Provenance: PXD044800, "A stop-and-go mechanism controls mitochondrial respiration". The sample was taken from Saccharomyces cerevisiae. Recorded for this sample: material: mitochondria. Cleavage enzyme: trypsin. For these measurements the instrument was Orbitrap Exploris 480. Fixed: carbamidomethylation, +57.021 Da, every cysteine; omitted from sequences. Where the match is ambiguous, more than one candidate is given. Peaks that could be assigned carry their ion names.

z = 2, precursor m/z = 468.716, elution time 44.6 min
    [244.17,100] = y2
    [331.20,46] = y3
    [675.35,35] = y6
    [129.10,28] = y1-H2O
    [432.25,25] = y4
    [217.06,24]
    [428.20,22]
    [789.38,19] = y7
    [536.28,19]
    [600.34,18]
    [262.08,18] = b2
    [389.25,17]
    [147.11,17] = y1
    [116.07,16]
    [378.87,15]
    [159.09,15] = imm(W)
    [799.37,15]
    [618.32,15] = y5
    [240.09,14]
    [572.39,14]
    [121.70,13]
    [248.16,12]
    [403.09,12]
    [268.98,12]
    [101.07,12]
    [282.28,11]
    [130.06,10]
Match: M[Oxidation]NGWTSPK, near certain, 99%
Chemical formula: C40H61N11O13S; Backbone bonds with an ion: 7 of 7; Protein match: Aconitate hydratase, mitochondrial (ACO1, P19414); Protein positions: 234-241; Organism: Saccharomyces cerevisiae; Observed mass: 935.417 Da; Order not shown by the fragments: none